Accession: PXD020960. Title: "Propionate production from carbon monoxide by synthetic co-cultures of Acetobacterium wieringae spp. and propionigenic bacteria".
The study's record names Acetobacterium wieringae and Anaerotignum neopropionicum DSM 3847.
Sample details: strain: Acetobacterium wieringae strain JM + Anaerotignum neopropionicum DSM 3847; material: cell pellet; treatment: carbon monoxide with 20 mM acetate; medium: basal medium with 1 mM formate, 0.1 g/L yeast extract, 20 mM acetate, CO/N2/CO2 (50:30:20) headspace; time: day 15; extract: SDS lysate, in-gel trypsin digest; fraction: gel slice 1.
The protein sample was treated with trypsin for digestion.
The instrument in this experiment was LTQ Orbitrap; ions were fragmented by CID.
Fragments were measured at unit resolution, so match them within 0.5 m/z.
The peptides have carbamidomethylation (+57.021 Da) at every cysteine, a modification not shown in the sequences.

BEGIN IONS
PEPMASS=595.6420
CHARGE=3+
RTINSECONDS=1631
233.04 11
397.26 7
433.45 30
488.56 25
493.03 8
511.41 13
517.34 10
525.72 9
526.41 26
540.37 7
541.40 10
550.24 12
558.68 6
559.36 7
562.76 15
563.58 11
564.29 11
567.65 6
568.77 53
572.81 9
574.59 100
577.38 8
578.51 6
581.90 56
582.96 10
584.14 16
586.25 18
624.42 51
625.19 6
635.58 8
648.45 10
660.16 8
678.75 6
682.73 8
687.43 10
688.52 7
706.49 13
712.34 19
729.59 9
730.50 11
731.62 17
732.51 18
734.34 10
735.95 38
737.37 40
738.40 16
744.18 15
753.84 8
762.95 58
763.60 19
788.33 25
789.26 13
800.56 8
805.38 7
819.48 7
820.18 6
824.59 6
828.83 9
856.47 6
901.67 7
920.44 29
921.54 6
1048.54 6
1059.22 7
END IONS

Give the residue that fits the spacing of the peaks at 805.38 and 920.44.
The difference is 115.06, which corresponds to aspartate (D), residue mass 115.03.

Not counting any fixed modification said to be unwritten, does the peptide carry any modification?
Yes. What should be reported: oxidation on M1.

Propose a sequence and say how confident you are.
M[+15.9949]ITKDEADKIINSYK, 0.99

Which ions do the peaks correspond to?
y3 = 397.26 | y4 = 511.41 | y5 = 624.42 | y6 = 737.37 | y7++ = 433.45 | y9++ = 526.41 | y11++ = 648.45 | y12++ = 712.34 | y13++ = 762.95 | y14++ = 819.48 | b6 = 734.34 | b7 = 805.38 | b8 = 920.44 | b9 = 1048.54 | b13-H2O++ = 729.59 | a2 = 233.04 | a5 = 577.38 | b8 M+1 = 921.54

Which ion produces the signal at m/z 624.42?
The ion at m/z 624.42 is y5, corresponding to the last 5 residues (INSYK), charge 1+.